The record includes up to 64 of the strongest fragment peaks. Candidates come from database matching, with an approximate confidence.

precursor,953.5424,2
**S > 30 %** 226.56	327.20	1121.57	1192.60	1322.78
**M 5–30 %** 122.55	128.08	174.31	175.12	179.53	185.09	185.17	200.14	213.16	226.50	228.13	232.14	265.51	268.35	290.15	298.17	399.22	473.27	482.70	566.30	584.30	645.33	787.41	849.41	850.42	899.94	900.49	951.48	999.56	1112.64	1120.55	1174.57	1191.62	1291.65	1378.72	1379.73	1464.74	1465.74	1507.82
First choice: SPLTGQPIIVIAAGGIADGR (confidence 0.99)
Chemical formula: C84H144N24O26 | Calculated mass: 1905.0684 Da | Cleavages seen: 11 of 19 | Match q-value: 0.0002
Matched peaks: y1 175.12, b2 185.09, internal GGI 228.13, y2 232.14, b3 298.17, b4 399.22, b6 584.30, y7 645.33, y9 787.41, y10 900.49, y11 999.56, y12 1112.64, y14 1322.78

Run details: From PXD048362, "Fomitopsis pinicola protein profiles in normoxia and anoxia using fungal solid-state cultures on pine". Species of origin: Fomitopsis pinicola. Peptides were generated by digestion with trypsin. Instrument of acquisition: Orbitrap Exploris 480.